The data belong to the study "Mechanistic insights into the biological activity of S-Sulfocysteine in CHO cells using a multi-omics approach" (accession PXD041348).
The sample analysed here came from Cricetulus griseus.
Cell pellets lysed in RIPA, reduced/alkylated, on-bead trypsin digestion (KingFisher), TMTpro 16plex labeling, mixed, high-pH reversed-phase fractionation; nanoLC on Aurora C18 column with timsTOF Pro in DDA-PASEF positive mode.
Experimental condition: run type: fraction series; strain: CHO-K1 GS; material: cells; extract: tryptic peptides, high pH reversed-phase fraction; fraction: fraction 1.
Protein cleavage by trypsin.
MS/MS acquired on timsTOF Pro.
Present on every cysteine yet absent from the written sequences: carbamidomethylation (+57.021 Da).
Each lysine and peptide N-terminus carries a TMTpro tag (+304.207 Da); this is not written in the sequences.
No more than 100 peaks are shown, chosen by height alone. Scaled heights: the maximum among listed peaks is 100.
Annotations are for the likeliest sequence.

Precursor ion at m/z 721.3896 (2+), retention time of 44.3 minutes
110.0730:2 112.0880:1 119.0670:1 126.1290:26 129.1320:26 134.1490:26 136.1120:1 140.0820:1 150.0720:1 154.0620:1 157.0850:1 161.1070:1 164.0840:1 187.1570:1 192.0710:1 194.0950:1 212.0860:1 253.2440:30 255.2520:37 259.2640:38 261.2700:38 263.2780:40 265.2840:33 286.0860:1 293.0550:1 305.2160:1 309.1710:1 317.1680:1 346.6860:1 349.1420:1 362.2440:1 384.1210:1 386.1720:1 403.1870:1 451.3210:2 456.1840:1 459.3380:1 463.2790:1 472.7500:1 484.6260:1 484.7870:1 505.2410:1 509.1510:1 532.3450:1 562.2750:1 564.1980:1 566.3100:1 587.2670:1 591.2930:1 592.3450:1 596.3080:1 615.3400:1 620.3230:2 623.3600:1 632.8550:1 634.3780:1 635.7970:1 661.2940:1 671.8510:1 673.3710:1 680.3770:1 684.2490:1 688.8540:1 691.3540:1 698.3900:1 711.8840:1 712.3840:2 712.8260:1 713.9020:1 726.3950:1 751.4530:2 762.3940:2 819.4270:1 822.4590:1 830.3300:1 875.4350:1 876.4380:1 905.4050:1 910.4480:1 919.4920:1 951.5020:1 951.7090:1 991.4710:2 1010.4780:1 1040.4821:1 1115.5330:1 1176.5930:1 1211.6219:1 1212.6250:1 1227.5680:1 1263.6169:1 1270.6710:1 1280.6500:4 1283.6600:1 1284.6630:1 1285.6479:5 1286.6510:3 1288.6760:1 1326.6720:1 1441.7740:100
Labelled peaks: y1 at 451.3210, y3 at 623.3600, y4 at 680.3770, y6 at 822.4590, y7 at 951.5020, b3 at 620.3230, b4 at 691.3540, b5 at 762.3940, b6 at 819.4270, b8 at 991.4710, a2 at 463.2790, precursor-H2O 2+ at 712.3840, precursor at 1441.7740, cleaved tag at 305.2160, reporter ion at 126.1290, reporter ion at 129.1320, reporter ion at 134.1490
Best candidate: GEEAAGGDK (prob. 90%)
Mods: only the fixed ones | Elemental formula: C48[13C]14H102N12[15N]4O22 | Calculated monoisotopic mass: 1440.7706 Da | Explained intensity: 41% | Bonds covered: 6 of 8 | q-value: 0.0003 | Species: Cricetulus griseus | Precursor neutral mass: 1440.765 Da